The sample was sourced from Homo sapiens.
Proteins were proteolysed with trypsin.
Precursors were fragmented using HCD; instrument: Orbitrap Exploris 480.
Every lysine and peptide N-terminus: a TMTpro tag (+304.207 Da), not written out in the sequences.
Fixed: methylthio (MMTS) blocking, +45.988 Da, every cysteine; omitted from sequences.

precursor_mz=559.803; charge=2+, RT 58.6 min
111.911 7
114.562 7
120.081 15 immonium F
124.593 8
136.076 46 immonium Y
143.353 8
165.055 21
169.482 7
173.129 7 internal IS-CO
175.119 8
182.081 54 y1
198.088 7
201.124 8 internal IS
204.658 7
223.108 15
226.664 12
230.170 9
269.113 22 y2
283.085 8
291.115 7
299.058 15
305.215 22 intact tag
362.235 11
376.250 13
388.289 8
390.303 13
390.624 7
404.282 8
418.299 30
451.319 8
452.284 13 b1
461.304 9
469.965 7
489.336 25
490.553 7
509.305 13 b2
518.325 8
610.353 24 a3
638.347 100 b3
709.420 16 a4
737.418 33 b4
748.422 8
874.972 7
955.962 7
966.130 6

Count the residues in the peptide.
Peptide length = 7 residues.

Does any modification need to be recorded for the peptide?
No, none to report.

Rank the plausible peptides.
FGEVISY (0.99)

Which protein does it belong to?
Methylated-DNA--protein-cysteine methyltransferase (MGMT, P16455), residues 108 to 114.

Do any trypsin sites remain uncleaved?
There are none.

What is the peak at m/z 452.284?
The ion b1 accounts for m/z 452.284: the first residue (F), charge 1+.

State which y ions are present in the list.
y1 and y2.